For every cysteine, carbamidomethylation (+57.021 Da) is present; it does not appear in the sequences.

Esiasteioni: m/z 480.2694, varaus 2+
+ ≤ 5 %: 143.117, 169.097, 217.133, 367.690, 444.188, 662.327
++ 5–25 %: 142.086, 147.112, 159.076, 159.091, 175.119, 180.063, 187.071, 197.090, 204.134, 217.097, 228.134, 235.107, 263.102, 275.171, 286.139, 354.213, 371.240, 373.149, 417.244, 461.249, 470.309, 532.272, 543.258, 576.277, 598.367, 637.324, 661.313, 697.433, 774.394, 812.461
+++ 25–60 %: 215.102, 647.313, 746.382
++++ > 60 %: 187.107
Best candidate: FDVQVPVR
Confidence: firm
Modifications: none; Chemical formula: C44H70N12O12; Monoisotopic mass: 958.5236 Da; Precursor error: +0.7 ppm; Share of listed intensity explained: 20%; Cleavages seen: 6 of 7; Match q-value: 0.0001; Source protein: histidine kinase (Bd0584, Q6MQ95); Residues whose order the peaks leave open: P6-V7
Peak identities: y1 at 175.119; y3 at 371.240; y4 at 470.309; y5 at 598.367; y6 at 697.433; y7 at 812.461; b2 at 263.102; y3-NH3 at 354.213; a2 at 235.107
Apparently also in the isolation window: DVVADWAGK, 2+, precursor 480.74. Ions: y1 at 147.112; y2 at 204.134; b2 at 215.102; y3 at 275.171; y4 at 461.249; y5 at 576.277; y6 at 647.313; y7 at 746.382

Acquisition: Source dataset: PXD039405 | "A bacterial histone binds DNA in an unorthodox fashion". Sample details: organism: Bdellovibrio bacteriovorus; material: cells; extract: whole cell extract; method: Q Exactive, HCD, 120 min gradient. The sample was digested using trypsin. MS/MS fragmentation: HCD.